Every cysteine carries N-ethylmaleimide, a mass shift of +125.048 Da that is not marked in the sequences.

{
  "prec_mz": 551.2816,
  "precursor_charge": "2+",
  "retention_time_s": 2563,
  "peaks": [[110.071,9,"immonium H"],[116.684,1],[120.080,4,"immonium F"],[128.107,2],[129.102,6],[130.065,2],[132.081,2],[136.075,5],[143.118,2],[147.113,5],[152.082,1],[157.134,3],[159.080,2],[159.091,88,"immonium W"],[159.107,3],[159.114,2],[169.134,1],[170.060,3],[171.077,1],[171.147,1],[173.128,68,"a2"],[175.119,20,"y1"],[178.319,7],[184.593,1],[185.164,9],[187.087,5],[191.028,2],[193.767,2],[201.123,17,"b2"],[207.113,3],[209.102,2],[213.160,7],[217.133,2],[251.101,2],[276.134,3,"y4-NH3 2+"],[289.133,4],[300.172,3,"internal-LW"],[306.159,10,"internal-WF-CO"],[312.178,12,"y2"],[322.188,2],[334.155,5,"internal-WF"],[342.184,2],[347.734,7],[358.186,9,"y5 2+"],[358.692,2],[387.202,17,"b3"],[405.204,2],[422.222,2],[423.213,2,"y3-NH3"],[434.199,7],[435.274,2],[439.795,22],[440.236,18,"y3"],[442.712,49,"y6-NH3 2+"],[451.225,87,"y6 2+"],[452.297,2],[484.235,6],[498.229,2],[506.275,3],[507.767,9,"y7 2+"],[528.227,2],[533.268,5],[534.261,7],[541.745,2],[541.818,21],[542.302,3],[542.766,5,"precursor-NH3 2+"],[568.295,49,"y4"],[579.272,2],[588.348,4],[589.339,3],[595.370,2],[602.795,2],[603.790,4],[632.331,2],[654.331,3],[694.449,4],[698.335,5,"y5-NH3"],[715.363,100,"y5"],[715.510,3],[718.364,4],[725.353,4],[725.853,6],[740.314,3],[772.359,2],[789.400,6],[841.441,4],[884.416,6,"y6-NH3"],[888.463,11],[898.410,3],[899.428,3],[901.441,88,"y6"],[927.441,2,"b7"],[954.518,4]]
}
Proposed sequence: SLWFQQHR - 99%
Modifications: none | Elemental formula: C51H72N16O12 | Calculated monoisotopic mass: 1100.5516 Da | Intensity explained: 72% | Backbone bonds with an ion: 7 of 7 | Neutral mass: 1100.549 Da | Peptide ends: one end was not made by the enzyme | Order not shown by the fragments: none

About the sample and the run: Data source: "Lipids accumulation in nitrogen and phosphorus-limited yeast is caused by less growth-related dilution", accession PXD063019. Species listed for the study: Yarrowia lipolytica and Rhodotorula toruloides. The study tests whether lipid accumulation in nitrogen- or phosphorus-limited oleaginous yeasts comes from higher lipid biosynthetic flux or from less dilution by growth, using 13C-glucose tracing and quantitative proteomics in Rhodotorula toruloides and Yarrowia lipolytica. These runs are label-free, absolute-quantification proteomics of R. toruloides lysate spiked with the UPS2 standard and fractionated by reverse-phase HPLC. Sample conditions: strain: IFO0880; material: cells; method: label-free data-dependent acquisition, Orbitrap Fusion Lumos. The protease here was trypsin. Fragmentation mode: HCD.